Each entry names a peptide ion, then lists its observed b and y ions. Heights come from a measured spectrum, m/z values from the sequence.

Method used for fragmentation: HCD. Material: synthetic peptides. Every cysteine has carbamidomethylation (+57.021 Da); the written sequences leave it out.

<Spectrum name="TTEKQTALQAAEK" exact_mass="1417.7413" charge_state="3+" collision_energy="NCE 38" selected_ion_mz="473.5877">
<masses>147.113 203.103 276.155 347.193 418.230 460.240 546.288 588.299 659.372 689.346 730.409 760.384 831.457 959.516</masses>
<heights>100 42 37 55 91 9 58 20 53 21 20 29 23 10</heights>
<ann>"y1" "b2" "y2" "y3" "y4" "b4" "y5" "b5" "y6" "b6" "y7" "b7" "y8" "y9"</ann>
</Spectrum>

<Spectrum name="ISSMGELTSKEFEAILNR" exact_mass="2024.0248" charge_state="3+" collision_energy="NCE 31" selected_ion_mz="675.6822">
<masses>175.119 201.123 288.155 289.162 402.246 515.330 560.311 586.367 603.828 654.351 710.893 715.410 775.415 803.925 862.478 869.446 912.962 956.478 991.521 1119.616 1206.648 1307.695 1420.779</masses>
<heights>36 44 7 9 20 15 7 27 8 28 29 21 15 67 25 30 71 100 36 10 21 17 4</heights>
<ann>"y1" "b2" "b3" "y2" "y3" "y4" "y9++" "y5" "y10++" "y11++" "y12++" "y6" "y13++" "y14++" "y7" "y15++" "y16++" "y17++" "y8" "y9" "y10" "y11" "y12"</ann>
</Spectrum>

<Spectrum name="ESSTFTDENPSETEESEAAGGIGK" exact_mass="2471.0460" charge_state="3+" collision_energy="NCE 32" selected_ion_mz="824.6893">
<masses>147.113 204.134 217.082 317.218 374.240 431.261 502.298 552.230 573.336 702.378 731.339 789.410 918.453 1047.495 1148.543 1364.618 1461.670</masses>
<heights>23 86 86 16 33 84 68 13 73 35 18 100 74 24 18 14 31</heights>
<ann>"y1" "y2" "b2" "y3" "y4" "y5" "y6" "b5" "y7" "y8" "y15++" "y9" "y10" "y11" "y12" "y14" "y15"</ann>
</Spectrum>

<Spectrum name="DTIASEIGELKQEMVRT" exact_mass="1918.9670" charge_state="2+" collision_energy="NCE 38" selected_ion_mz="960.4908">
<masses>120.066 217.082 276.167 330.166 375.235 401.203 488.235 502.781 506.276 567.303 595.814 617.278 635.318 652.356 716.877 760.393 763.377 787.383 795.911 852.453 891.472 916.426 1004.556 1133.598 1190.620 1303.704 1432.746 1519.778 1590.816</masses>
<heights>2 88 18 69 10 52 13 3 31 1 9 8 25 11 3 8 46 2 6 2 44 2 38 17 100 35 8 7 2</heights>
<ann>"y1" "b2" "y2" "b3" "y3" "b4" "b5" "y8++" "y4" "y9++" "y10++" "b6" "y5" "y11++" "y12++" "y13++" "y6" "b8" "y14++" "y15++" "y7" "b9" "y8" "y9" "y10" "y11" "y12" "y13" "y14"</ann>
</Spectrum>

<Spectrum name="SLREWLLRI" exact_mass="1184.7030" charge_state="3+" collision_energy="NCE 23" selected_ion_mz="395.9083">
<masses>132.102 401.287 493.301 514.371 549.843 672.346</masses>
<heights>10 100 70 38 26 29</heights>
<ann>"y1" "y3" "y7++" "y4" "y8++" "b5"</ann>
</Spectrum>

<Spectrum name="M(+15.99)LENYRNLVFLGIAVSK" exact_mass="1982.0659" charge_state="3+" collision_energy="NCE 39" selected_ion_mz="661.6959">
<masses>147.113 234.145 261.127 333.213 390.169 404.250 469.213 525.755 574.356 687.440 797.459 834.508 861.981 937.420 1050.504 1149.572</masses>
<heights>61 100 34 34 17 41 36 20 55 25 15 27 10 37 20 15</heights>
<ann>"y1" "y2" "b2" "y3" "b3" "y4" "b7++" "b8++" "y6" "y7" "y14++" "y8" "y15++" "b7" "b8" "b9"</ann>
</Spectrum>

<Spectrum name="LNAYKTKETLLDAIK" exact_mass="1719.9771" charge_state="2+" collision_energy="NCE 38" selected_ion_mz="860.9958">
<masses>147.113 228.134 260.197 299.171 331.234 446.261 559.345 691.377 902.519 1030.614 1131.662</masses>
<heights>50 100 18 66 14 15 9 7 10 11 14</heights>
<ann>"y1" "b2" "y2" "b3" "y3" "y4" "y5" "b6" "y8" "y9" "y10"</ann>
</Spectrum>

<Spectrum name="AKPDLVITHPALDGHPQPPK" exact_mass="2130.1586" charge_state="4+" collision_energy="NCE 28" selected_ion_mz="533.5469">
<masses>147.113 171.113 200.139 244.166 283.668 341.218 352.198 380.709 386.208 431.895 438.222 465.577 488.285 494.764 503.272 522.619 530.283 536.295 566.330 573.990 578.809 597.656 612.332 624.372 630.007 644.683 647.339 686.385 687.381 697.862 754.404 760.410 783.425 803.939 838.503 860.481 875.437 917.994 975.562 988.521 1156.611</masses>
<heights>2 1 29 2 6 18 2 7 4 1 1 1 2 1 2 1 3 2 9 5 22 3 2 1 1 100 5 2 1 8 13 2 2 9 1 7 1 6 1 1 2</heights>
<ann>"y1" "y3++" "b2" "y2" "y5++" "y3" "y6++" "y7++" "y11+++" "y12+++" "y8++" "y13+++" "b9++" "y9++" "y14+++" "b15+++" "y10++" "y15+++" "y5" "y16+++" "y11++" "b17+++" "y17+++" "b6" "b18+++" "y18+++" "y12++" "b13++" "y19+++" "y13++" "y14++" "y7" "b15++" "y15++" "b8" "y16++" "y8" "y17++" "b9" "y9" "y11"</ann>
</Spectrum>

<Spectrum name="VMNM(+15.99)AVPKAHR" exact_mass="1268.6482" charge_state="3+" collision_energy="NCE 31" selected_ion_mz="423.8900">
<masses>175.119 231.116 304.685 312.178 345.159 354.219 383.215 389.738 463.255 511.310 520.277 563.232 585.797 608.363 707.431 778.468 925.504</masses>
<heights>20 4 9 3 1 2 9 1 8 4 21 3 14 100 13 21 4</heights>
<ann>"y1" "b2" "y5++" "y2" "b3" "y6++" "y3" "y7++" "y8++" "y4" "y9++" "b5" "y10++" "y5" "y6" "y7" "y8"</ann>
</Spectrum>

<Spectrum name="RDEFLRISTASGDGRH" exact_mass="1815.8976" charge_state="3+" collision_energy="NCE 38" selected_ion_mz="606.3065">
<masses>156.077 272.135 331.169 369.199 401.178 409.219 509.277 541.248 548.246 559.801 628.280 638.836 667.347 699.317 708.871 724.860 753.371 830.906 831.421 887.397 1000.481</masses>
<heights>100 10 2 34 9 17 2 5 14 2 16 2 5 6 4 75 11 4 4 5 4</heights>
<ann>"y1" "b2" "b5++" "y3" "b3" "b6++" "b8++" "y5" "b4" "b9++" "y6" "b11++" "b12++" "y7" "y13++" "b13++" "b14++" "y15++" "b15++" "y9" "y10"</ann>
</Spectrum>

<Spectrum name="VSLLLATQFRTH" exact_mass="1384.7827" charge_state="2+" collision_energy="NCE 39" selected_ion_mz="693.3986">
<masses>156.077 187.108 257.124 300.192 395.204 413.226 413.276 430.722 487.264 526.360 543.806 560.294 643.864 688.353 789.400 860.437 973.521 1086.605 1129.673 1199.690 1286.722</masses>
<heights>29 31 15 41 5 10 11 3 3 1 1 22 1 23 54 100 77 28 1 5 4</heights>
<ann>"y1" "b2" "y2" "b3" "y6++" "y3" "b4" "y7++" "y8++" "b5" "y9++" "y4" "y11++" "y5" "y6" "y7" "y8" "y9" "b10" "y10" "y11"</ann>
</Spectrum>

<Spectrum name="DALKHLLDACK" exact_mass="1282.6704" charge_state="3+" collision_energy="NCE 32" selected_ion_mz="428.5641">
<masses>147.113 187.071 247.107 283.158 300.155 303.649 307.143 339.700 360.191 378.181 396.242 428.250 428.721 453.756 489.274 492.768 493.208 549.310 565.309 584.829 606.292 678.393 719.376 791.477 856.435 906.504 977.541 984.530</masses>
<heights>38 35 1 12 14 1 64 4 1 61 5 15 64 10 4 30 100 26 26 7 78 28 45 7 38 2 2 2</heights>
<ann>"y1" "b2" "y4++" "b5++" "b3" "y5++" "y2" "b6++" "y6++" "y3" "b7++" "b4" "y7++" "b8++" "b9++" "y8++" "y4" "y9++" "b5" "y10++" "y5" "b6" "y6" "b7" "y7" "b8" "b9" "y8"</ann>
</Spectrum>

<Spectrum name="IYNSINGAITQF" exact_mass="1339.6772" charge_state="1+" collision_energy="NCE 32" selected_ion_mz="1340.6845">
<masses>166.086 277.155 294.145 391.198 395.193 478.230 508.277 591.314 705.357 762.378 833.415</masses>
<heights>4 100 28 78 41 98 9 15 16 28 32</heights>
<ann>"y1" "b2" "y2" "b3" "y3" "b4" "y4" "b5" "b6" "b7" "b8"</ann>
</Spectrum>